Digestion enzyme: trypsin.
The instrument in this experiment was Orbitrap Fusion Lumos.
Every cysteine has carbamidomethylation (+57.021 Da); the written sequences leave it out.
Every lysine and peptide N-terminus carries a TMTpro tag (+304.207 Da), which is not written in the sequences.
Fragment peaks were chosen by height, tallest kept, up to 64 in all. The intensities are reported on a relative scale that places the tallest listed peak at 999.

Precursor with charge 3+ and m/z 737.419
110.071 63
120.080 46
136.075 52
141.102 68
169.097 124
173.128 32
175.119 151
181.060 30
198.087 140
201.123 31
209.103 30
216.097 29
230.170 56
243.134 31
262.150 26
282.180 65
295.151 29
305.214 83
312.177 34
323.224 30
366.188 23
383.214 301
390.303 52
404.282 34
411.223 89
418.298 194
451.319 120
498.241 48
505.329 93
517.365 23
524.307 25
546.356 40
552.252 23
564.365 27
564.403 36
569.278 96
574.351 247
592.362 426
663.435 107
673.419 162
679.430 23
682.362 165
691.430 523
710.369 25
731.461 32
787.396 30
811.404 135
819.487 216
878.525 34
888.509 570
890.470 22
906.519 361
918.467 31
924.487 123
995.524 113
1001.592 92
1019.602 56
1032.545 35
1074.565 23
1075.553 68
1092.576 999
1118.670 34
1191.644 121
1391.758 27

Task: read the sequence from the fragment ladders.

The uncharged mass of the precursor at m/z 737.419 (3+) is 2209.235 Da.

y ions read from the C-terminal end; the starting point is water plus a proton (19.018):
y1 175.119: +156.101 = R
y2 312.177: +137.058 = H
y3 383.214: +71.037 = A
y4 498.241: +115.027 = maybe D
y5 569.278: +71.037 = A
y6 682.362: +113.084 = L/I
y7 811.404: +129.042 = E
y8 924.487: +113.083 = L/I
y9 995.524: +71.037 = A
y10 1092.576: +97.052 = P
y11 1191.644: +99.068 = V
y13 1391.758: +200.114 = a gap (could be L/I + S, or T + V, in either order)
Remainder from the last y ion to MH+: 818.48 = a stretch of undetermined residues

The b ions, taken from the N-terminus, build up from a proton (1.007):
b1 418.298: +417.291 = L/I with the terminal +304.21
b2 505.329: +87.031 = S
b3 592.362: +87.033 = S
b4 691.430: +99.068 = V
b5 819.487: +128.057 = Q
b6 906.519: +87.032 = S
b7 1019.602: +113.083 = L/I
b8 1118.670: +99.068 = V

From these steps alone: LSSVQSLVPALELA<115.027>AHR. Each L may be isoleucine.

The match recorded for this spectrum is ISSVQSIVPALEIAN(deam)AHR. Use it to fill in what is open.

N(deam) weighs 115.027, for the gap of 115.027.
The whole peptide comes to 2209.239 Da, against 2209.235 measured.

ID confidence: 99%
Peak assignments:
ion	m/z
y_1	175.119
y_2	312.177
y_3	383.214
y_4	498.241
y_5	569.278
y_6	682.362
y_7	811.404
y_8	924.487
y_9	995.524
y_10	1092.576
y_11	1191.644
y_13	1391.758
b_1	418.298
b_2	505.329
b_3	592.362
b_4	691.430
b_5	819.487
b_6	906.519
b_7	1019.602
b_8	1118.670
y_2-17	295.151
y_3-17	366.188
y_5-17	552.252
y_10-18	1074.565
y_10-17	1075.553
b_3-18	574.351
b_4-18	673.419
b_6-18	888.509
b_7-18	1001.592
a_1	390.303
a_3	564.365
a_4	663.435
a_6	878.525
PA-28 internal	141.102
PA internal	169.097
SI-28 internal	173.128
QS-18 internal	198.087
SI internal	201.123
AH internal	209.103
QS internal	216.097
LE internal	243.134
PAL internal	282.180
PALE internal	411.223
PALEI internal	524.307
Imm-H	110.071
intact tag	305.214